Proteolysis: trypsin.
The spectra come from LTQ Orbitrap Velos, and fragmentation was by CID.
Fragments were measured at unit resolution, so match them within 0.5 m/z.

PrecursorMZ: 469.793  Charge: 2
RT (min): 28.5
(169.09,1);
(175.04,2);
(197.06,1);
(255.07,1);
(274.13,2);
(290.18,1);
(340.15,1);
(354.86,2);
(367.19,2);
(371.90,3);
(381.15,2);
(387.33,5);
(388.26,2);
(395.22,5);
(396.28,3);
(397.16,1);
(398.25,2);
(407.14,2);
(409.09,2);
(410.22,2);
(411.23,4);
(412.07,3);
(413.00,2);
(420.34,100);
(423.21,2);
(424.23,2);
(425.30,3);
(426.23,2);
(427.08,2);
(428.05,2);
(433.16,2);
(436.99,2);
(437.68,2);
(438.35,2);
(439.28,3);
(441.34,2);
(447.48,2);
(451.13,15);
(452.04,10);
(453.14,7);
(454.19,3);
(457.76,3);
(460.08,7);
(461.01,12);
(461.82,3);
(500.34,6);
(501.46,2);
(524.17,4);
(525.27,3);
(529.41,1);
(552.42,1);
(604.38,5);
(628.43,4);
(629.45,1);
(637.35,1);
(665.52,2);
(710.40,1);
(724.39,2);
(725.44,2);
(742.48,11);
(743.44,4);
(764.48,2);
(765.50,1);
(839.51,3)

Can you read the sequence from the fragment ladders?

The precursor sits at m/z 469.793 with charge 2+, so the neutral mass is 937.571 Da.

y series (read from the C-terminus; start 19.018, water plus a proton):
y2 274.13: +255.11 = a gap consistent with R + V
y3 387.33: +113.20 = L/I
y4 500.34: +113.01 = L/I
y5 628.43: +128.09 = K/Q
y6 742.48: +114.05 = N
y7 839.51: +97.03 = P
Last y ion to MH+: 99.07 = V

These singly charged ions give only part of the sequence: VPN(K/Q)LL[255.11]. Each L may be isoleucine.

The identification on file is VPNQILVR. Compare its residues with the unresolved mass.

- VR: calculated 255.170, observed 255.11
Total: 937.571 Da calculated, 937.571 Da from the precursor.

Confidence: firm, 99%
Annotated peaks: 420.34 = y7 2+, 461.01 = p-H2O 2+, 742.48 = y6, 500.34 = y4, 387.33 = y3, 743.44 = y6 iso1, 628.43 = y5, 371.90 = y6 2+, 439.28 = b4, 839.51 = y7, 501.46 = y4 iso1, 274.13 = y2, 725.44 = y6-NH3, 388.26 = y3 iso1, 629.45 = y5 iso1